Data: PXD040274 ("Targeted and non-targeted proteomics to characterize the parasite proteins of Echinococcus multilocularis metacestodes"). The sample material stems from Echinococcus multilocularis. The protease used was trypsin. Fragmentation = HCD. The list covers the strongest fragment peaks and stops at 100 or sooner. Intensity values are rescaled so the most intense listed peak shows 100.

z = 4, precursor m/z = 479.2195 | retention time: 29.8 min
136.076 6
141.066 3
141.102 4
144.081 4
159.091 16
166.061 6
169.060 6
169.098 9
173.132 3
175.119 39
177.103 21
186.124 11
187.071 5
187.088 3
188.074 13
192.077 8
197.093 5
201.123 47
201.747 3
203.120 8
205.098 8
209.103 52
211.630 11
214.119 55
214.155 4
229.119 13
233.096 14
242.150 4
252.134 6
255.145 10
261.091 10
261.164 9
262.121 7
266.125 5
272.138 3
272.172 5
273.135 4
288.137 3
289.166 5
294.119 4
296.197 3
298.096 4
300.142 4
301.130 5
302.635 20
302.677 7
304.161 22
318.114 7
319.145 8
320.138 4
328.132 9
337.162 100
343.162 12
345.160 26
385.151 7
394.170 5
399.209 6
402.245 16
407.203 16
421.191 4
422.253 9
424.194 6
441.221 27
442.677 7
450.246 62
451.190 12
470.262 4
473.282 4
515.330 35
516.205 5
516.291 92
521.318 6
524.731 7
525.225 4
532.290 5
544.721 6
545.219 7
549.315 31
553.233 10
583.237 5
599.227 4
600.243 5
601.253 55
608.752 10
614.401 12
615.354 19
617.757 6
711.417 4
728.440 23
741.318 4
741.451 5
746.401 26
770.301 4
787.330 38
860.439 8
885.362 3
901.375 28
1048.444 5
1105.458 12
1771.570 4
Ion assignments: 337.16 = b3, 450.25 = b4, 601.25 = y4, 209.10 = b2, 175.12 = y1, 787.33 = y5, 549.32 = b5, 901.38 = y6, 441.22 = y3, 304.16 = y2, 177.10 = internal GF-CO, 159.09 = immonium W, 233.10 = internal ME-CO, 1105.46 = y8, 451.19 = y6^2, 553.23 = y8^2, 261.09 = internal ME, 608.75 = y9-H2O^2, 422.25 = a4, 205.10 = internal GF, 318.11 = internal MEG, 262.12 = internal FN, 442.68 = y6-NH3^2, 545.22 = y8-NH3^2 13C, 524.73 = y7^2, 521.32 = a5, 169.06 = internal EG-H2O, 617.76 = y9^2, 424.19 = y3-NH3, 544.72 = y8-NH3^2, 187.07 = internal EG, 1048.44 = y7, 301.13 = y4^2, 266.13 = internal HQ, 583.24 = y4-H2O, 532.29 = b5-NH3, 394.17 = y5^2, 214.16 = internal QL-CO, 242.15 = internal QL, 320.14 = b3-NH3, 298.10 = internal C[+57.0215]H, 770.30 = y5-NH3
Leading candidate: AHQLVMEGFNWC[+57.0215]HER - confident
Elemental formula: C83H120N26O23S2
Calculated monoisotopic mass: 1912.8461 Da
Precursor error: +1.5 ppm
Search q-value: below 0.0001
Order not fixed by the main ion series: A1-H2